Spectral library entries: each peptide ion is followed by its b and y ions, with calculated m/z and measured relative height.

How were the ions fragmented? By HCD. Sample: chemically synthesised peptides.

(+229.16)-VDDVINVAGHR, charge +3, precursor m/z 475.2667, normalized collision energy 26
175.12: 7 (y1)
185.10: 1 (y3++)
220.62: 5 (y4++)
270.16: 4 (y5++)
312.18: 2 (y2)
327.18: 9 (y6++)
369.20: 28 (y3)
383.72: 6 (y7++)
433.25: 2 (y8++)
440.24: 63 (y4)
444.27: 2 (b2)
539.30: 22 (y5)
559.29: 38 (b3)
653.35: 53 (y6)
658.36: 100 (b4)
766.43: 5 (y7)
771.45: 29 (b5)
885.49: 30 (b6)
984.56: 1 (b7)

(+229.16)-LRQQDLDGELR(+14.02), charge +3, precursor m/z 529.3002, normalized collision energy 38
189.13: 81 (y1)
250.18: 16 (b2++)
302.22: 100 (y2)
314.21: 6 (b3++)
343.25: 12 (b1)
378.24: 6 (b4++)
435.75: 96 (b5++)
488.28: 70 (y4)
492.30: 9 (b6++)
499.36: 5 (b2)
549.81: 75 (b7++)
578.32: 27 (b8++)
603.31: 48 (y5)
642.84: 92 (b9++)
699.38: 19 (b10++)
716.39: 80 (y6)
831.42: 15 (y7)
870.50: 7 (b5)
959.48: 6 (y8)

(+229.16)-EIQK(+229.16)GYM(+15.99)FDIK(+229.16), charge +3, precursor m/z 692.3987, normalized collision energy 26
359.21: 27 (b1)
376.28: 29 (y1)
472.30: 13 (b2)
479.31: 27 (b4++)
489.36: 97 (y2)
507.82: 11 (b5++)
589.35: 43 (b6++)
600.36: 11 (b3)
604.39: 15 (y3)
662.87: 32 (b7++)
736.40: 13 (b8++)
751.46: 22 (y4)
793.92: 100 (b9++)
802.45: 13 (y9++)
850.46: 17 (b10++)
858.99: 22 (y10++)
898.49: 9 (y5)
1061.55: 4 (y6)
1118.58: 9 (y7)

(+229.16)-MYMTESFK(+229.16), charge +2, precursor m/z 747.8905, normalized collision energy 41
361.21: 100 (b1)
376.28: 57 (y1)
523.34: 23 (y2)
524.27: 55 (b2)
610.38: 40 (y3)
655.31: 36 (b3)
739.42: 20 (y4)
756.36: 23 (b4)
840.47: 25 (y5)
885.40: 30 (b5)
971.51: 18 (y6)
972.44: 23 (b6)
1134.57: 21 (y7)

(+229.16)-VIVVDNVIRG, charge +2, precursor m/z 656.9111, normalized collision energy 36
232.14: 5 (y2)
329.24: 52 (b1)
442.32: 33 (b2)
541.39: 29 (b3)
558.34: 100 (y5)
619.40: 14 (b9++)
640.46: 14 (b4)
673.36: 10 (y6)
755.49: 57 (b5)
772.43: 19 (y7)
869.53: 33 (b6)
871.50: 24 (y8)
968.60: 14 (b7)
984.58: 43 (y9)

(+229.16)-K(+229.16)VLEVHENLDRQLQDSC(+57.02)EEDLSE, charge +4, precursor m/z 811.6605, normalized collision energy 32
148.06: 18 (y1)
235.09: 46 (y2)
343.75: 1 (b2++)
348.18: 2 (y3)
400.29: 1 (b3++)
431.94: 2 (b7+++)
464.82: 9 (b4++)
469.95: 3 (b8+++)
507.64: 1 (b9+++)
514.35: 8 (b5++)
545.99: 2 (b10+++)
582.88: 10 (b6++)
598.02: 3 (b11+++)
640.71: 7 (b12+++)
647.40: 10 (b7++)
678.40: 15 (b13+++)
704.42: 5 (b8++)
721.09: 26 (b14+++)
759.43: 34 (b15+++)
760.96: 5 (b9++)
788.44: 21 (b16+++)
818.48: 8 (b10++)
841.78: 11 (b17+++)
884.80: 22 (b18+++)
896.53: 2 (b11++)
927.81: 17 (b19+++)
928.62: 2 (b4)
966.16: 100 (b20+++)
1017.10: 7 (b13++)
1027.69: 1 (b5)
1081.13: 6 (b14++)
1138.64: 6 (b15++)
1182.16: 2 (b16++)
1448.73: 1 (b20++)

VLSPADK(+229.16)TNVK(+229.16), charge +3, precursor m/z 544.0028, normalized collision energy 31
213.16: 30 (b2)
300.19: 12 (b3)
376.28: 44 (y1)
475.34: 18 (y2)
524.35: 22 (y5++)
581.86: 21 (y6++)
589.39: 12 (y3)
617.38: 20 (y7++)
665.91: 92 (y8++)
690.43: 10 (y4)
709.42: 100 (y9++)
765.97: 7 (y10++)

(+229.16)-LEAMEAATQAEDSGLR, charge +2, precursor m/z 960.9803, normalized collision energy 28
343.25: 40 (b1)
432.26: 100 (y4)
472.30: 40 (b2)
543.33: 20 (b3)
803.42: 40 (b5)
945.49: 20 (b7)
1489.70: 20 (b12)

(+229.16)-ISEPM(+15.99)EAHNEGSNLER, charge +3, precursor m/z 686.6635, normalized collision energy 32
175.12: 26 (y1)
304.16: 3 (y2)
343.25: 10 (b1)
417.25: 2 (y3)
430.29: 5 (b2)
528.25: 57 (y9++)
559.33: 70 (b3)
563.77: 25 (y10++)
570.78: 18 (b8++)
618.32: 6 (y5)
627.80: 14 (b9++)
628.29: 13 (y11++)
656.38: 4 (b4)
675.34: 43 (y6)
692.32: 10 (b10++)
720.83: 4 (b11++)
750.33: 16 (y13++)
764.35: 2 (b12++)
803.42: 10 (b5)
804.38: 43 (y7)
821.37: 7 (b13++)
858.37: 6 (y15++)
877.91: 5 (b14++)
918.43: 100 (y8)
932.46: 19 (b6)
942.44: 6 (b15++)
1003.50: 27 (b7)
1055.49: 39 (y9)
1126.52: 10 (y10)
1255.57: 5 (y11)

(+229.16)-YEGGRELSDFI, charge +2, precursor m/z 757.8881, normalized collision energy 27
279.17: 3 (y2)
393.23: 4 (b1)
396.71: 2 (b5++)
461.24: 3 (b6++)
517.78: 2 (b7++)
522.28: 6 (b2)
561.29: 3 (b8++)
618.81: 100 (b9++)
993.50: 5 (y9)
1122.54: 3 (y10)
1236.61: 1 (b9)

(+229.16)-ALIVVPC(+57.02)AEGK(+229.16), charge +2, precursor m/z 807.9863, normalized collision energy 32
301.21: 22 (b1)
376.28: 8 (y1)
414.29: 39 (b2)
433.30: 19 (y2)
445.73: 4 (y6++)
527.38: 51 (b3)
562.34: 6 (y3)
626.44: 65 (b4)
633.38: 5 (y4)
725.51: 59 (b5)
793.41: 4 (y5)
890.46: 100 (y6)
989.53: 23 (y7)
1088.60: 18 (y8)
1182.68: 2 (b9)
1201.68: 8 (y9)
1239.70: 1 (b10)
1314.77: 5 (y10)

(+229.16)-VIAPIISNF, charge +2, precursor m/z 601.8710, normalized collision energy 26
166.09: 3 (y1)
280.13: 9 (y2)
367.16: 8 (y3)
513.36: 26 (b3)
723.50: 100 (b5)
836.58: 44 (b6)
923.61: 23 (b7)